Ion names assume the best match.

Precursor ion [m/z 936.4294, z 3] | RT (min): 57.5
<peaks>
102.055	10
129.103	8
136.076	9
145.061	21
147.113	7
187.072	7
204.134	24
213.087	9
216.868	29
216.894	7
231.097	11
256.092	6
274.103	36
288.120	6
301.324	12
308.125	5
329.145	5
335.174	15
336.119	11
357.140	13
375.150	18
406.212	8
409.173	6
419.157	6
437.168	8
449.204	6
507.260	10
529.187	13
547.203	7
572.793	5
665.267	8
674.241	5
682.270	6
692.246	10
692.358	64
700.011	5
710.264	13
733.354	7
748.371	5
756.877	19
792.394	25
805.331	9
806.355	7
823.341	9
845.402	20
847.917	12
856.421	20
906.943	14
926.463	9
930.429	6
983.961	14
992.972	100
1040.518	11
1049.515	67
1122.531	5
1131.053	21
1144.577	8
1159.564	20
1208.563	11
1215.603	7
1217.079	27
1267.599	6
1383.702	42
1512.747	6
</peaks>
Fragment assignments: {"y1+": 147.113, "y2+": 204.134, "y3+": 335.174, "y4+": 406.212, "y5+": 507.260, "y7+": 733.354, "y11+": 1144.577, "y11++": 572.793, "y12+": 1215.603, "y14+": 1383.702, "y14++": 692.358, "y15+": 1512.747, "y15++": 756.877, "y16++": 792.394, "y17++": 856.421, "y18++": 906.943, "y20++": 992.972, "y21++": 1049.515, "y22++": 1131.053, "y23++": 1159.564, "y24++": 1217.079, "y25++": 1267.599, "y25+++": 845.402, "b2+": 145.061, "b3+": 274.103, "b4+": 375.150, "b6+": 547.203, "b7+": 710.264, "b8+": 823.341, "y1-H2O+": 129.103, "y15-NH3++": 748.371, "y17-NH3++": 847.917, "y19-H2O++": 926.463, "y20-H2O++": 983.961, "y21-H2O++": 1040.518, "y22-NH3++": 1122.531, "y24-NH3++": 1208.563, "b3-H2O+": 256.092, "b4-H2O+": 357.140, "b6-H2O+": 529.187, "b7-H2O+": 692.246, "b8-H2O+": 805.331, "a7+": 682.270, "precursor-H2O+++": 930.429, "int. GE": 187.072, "int. ET-H2O": 213.087, "int. ET": 231.097, "int. GET": 288.120, "int. QAE": 329.145, "int. N(deam)GY": 336.119, "int. TN(deam)GY": 437.168, "int. N(deam)GYL": 449.204, "imm. E": 102.055, "imm. Y": 136.076}
Possible peptides:
1) SGETN(deam)GYLDGTQAEPAAGPRTPETAMGK	0.99
PTMs: deamidation on N5 | Error: -1.8 ppm | Explained intensity: 91% | Cleavages seen: 20 of 27 | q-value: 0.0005 | Protein match: Neutral amino acid transporter A (Slc1a4, O35874) | Location: 4-31 | Taxon: Mus musculus | Observed mass: 2806.266 Da | Residues whose order the peaks leave open: S1-G2, D9-G10, P15-A16, G18-T21, P22-E23

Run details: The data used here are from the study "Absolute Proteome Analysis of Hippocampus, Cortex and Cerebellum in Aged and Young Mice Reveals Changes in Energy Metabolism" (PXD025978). organism=Mus musculus. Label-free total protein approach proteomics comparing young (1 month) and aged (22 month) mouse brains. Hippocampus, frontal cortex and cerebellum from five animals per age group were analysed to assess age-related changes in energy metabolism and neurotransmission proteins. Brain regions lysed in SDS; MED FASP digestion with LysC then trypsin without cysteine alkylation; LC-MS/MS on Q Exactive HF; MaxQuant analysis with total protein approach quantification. The proteins were cleaved with trypsin. Fragmentation was carried out by HCD, with Q Exactive HF as the instrument.